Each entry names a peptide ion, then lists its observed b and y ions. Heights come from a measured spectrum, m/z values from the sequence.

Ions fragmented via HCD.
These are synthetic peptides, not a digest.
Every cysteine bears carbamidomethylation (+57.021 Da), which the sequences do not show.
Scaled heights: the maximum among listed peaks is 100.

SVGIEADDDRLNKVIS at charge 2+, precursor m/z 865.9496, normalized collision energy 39
<1544.792, 9> "y14"
<1413.697, 7> "b13"
<1374.686, 17> "y12"
<1245.643, 18> "y11"
<1174.606, 8> "y10"
<1059.579, 15> "y9"
<1058.475, 11> "b10"
<944.552, 24> "y8"
<829.525, 17> "y7"
<756.886, 6> "b14(2+)"
<446.297, 2> "y4"
<357.213, 5> "b4"
<244.129, 100> "b3"
<219.134, 6> "y2"
<187.108, 61> "b2"
<106.050, 1> "y1"

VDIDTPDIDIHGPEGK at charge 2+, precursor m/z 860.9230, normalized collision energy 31
<1506.743, 1> "y14"
<1393.659, 15> "y13"
<1291.616, 1> "b12"
<1278.632, 13> "y12"
<1234.595, 4> "b11"
<1177.585, 100> "y11"
<1080.532, 10> "y10"
<984.452, 2> "b9"
<965.505, 15> "y9"
<869.425, 1> "b8"
<852.421, 23> "y8"
<811.389, 3> "y15(2+)"
<753.875, 6> "y14(2+)"
<737.394, 22> "y7"
<697.333, 5> "y13(2+)"
<639.820, 17> "y12(2+)"
<624.310, 34> "y6"
<617.801, 2> "b11(2+)"
<589.296, 34> "y11(2+)"
<544.261, 14> "b5"
<540.770, 2> "y10(2+)"
<487.251, 38> "y5"
<483.256, 2> "y9(2+)"
<443.214, 19> "b4"
<430.230, 10> "y4"
<328.187, 7> "b3"
<215.103, 26> "b2"
<204.134, 9> "y2"
<147.113, 2> "y1"

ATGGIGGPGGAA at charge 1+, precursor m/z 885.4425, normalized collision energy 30
<796.395, 15> "b11"
<725.358, 7> "b10"
<713.358, 9> "y10"
<656.336, 5> "y9"
<599.315, 8> "y8"
<514.262, 6> "b7"
<486.231, 47> "y7"
<429.209, 39> "y6"
<372.188, 100> "y5"
<287.135, 8> "b4"

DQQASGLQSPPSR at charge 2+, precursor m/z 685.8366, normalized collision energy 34
<1127.580, 27> "y11"
<999.522, 61> "y10"
<928.485, 94> "y9"
<841.453, 46> "y8"
<784.431, 15> "y7"
<671.347, 43> "y6"
<543.289, 63> "y5"
<456.257, 100> "y4"
<443.188, 16> "b4"
<372.151, 35> "b3"
<359.204, 17> "y3"
<262.151, 6> "y2"
<244.093, 82> "b2"
<175.119, 19> "y1"

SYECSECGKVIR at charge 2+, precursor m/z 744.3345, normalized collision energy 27
<1313.550, 10> "b11"
<1237.566, 34> "y10"
<1200.466, 8> "b10"
<1108.524, 51> "y9"
<1101.398, 4> "b9"
<948.493, 52> "y8"
<916.281, 2> "b7"
<861.461, 25> "y7"
<756.250, 4> "b6"
<732.419, 39> "y6"
<700.818, 24> "y11(2+)"
<627.208, 3> "b5"
<619.287, 100> "y10(2+)"
<572.388, 20> "y5"
<554.766, 59> "y9(2+)"
<540.176, 8> "b4"
<515.366, 4> "y4"
<474.750, 3> "y8(2+)"
<387.271, 23> "y3"
<380.145, 22> "b3"
<288.203, 16> "y2"
<251.103, 43> "b2"
<175.119, 23> "y1"

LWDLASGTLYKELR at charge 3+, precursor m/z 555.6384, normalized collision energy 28
<1137.626, 3> "y10"
<1066.589, 5> "y9"
<979.557, 3> "y8"
<922.536, 1> "y7"
<821.488, 2> "y6"
<776.412, 22> "y13(2+)"
<708.404, 5> "y5"
<683.372, 100> "y12(2+)"
<625.859, 19> "y11(2+)"
<569.317, 27> "y10(2+)"
<545.341, 3> "y4"
<533.798, 13> "y9(2+)"
<490.282, 3> "y8(2+)"
<417.246, 2> "y3"
<415.198, 11> "b3"
<300.171, 18> "b2"
<288.203, 7> "y2"
<175.119, 2> "y1"

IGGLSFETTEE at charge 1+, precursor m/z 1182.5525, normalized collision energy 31
<1035.499, 10> "b10"
<906.457, 8> "b9"
<805.409, 26> "b8"
<755.309, 14> "y6"
<704.361, 39> "b7"
<608.241, 28> "y5"
<575.319, 31> "b6"
<479.198, 50> "y4"
<428.250, 30> "b5"
<341.218, 37> "b4"
<228.134, 100> "b3"
<171.113, 18> "b2"

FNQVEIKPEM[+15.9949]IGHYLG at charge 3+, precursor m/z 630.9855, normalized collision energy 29
<1402.703, 9> "y12"
<1273.661, 5> "y11"
<1160.577, 10> "y10"
<1032.482, 83> "y9"
<872.440, 24> "y15(2+)"
<815.419, 40> "y14(2+)"
<770.385, 13> "b13(2+)"
<751.390, 93> "y13(2+)"
<731.372, 8> "b6"
<701.855, 80> "y12(2+)"
<659.351, 9> "y6"
<637.334, 32> "y11(2+)"
<618.288, 7> "b5"
<580.792, 49> "y10(2+)"
<546.267, 17> "y5"
<543.285, 17> "b9(2+)"
<516.745, 19> "y9(2+)"
<489.246, 25> "y4"
<390.177, 68> "b3"
<352.187, 14> "y3"
<262.119, 100> "b2"
<189.123, 23> "y2"

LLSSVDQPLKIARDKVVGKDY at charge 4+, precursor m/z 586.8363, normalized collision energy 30
<1016.065, 2> "y18(2+)"
<972.549, 4> "y17(2+)"
<923.015, 10> "y16(2+)"
<865.502, 5> "y15(2+)"
<801.472, 18> "y14(2+)"
<752.946, 1> "y13(2+)"
<744.418, 13> "y20(3+)"
<711.427, 1> "b13(2+)"
<706.723, 100> "y19(3+)"
<696.404, 2> "y12(2+)"
<680.361, 2> "y6"
<677.713, 13> "y18(3+)"
<648.702, 10> "y17(3+)"
<632.356, 2> "y11(2+)"
<615.679, 6> "y16(3+)"
<581.293, 5> "y5"
<577.337, 1> "y15(3+)"
<575.814, 1> "y10(2+)"
<534.651, 2> "y14(3+)"
<482.225, 3> "y4"
<314.207, 2> "b3"
<297.108, 4> "y2"
<227.175, 16> "b2"
<182.081, 7> "y1"

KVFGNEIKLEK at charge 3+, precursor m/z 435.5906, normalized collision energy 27
<1077.594, 5> "y9"
<930.525, 25> "y8"
<916.525, 2> "b8"
<873.504, 6> "y7"
<788.430, 7> "b7"
<759.461, 6> "y6"
<675.346, 17> "b6"
<630.419, 12> "y5"
<588.835, 59> "y10(2+)"
<579.830, 7> "b10(2+)"
<546.303, 3> "b5"
<539.301, 100> "y9(2+)"
<517.334, 27> "y4"
<515.308, 5> "b9(2+)"
<465.766, 17> "y8(2+)"
<437.256, 5> "y7(2+)"
<432.261, 2> "b4"
<389.239, 17> "y3"
<375.239, 2> "b3"
<338.177, 1> "b6(2+)"
<315.713, 16> "y5(2+)"
<276.155, 6> "y2"
<259.171, 2> "y4(2+)"
<228.171, 4> "b2"
<147.113, 19> "y1"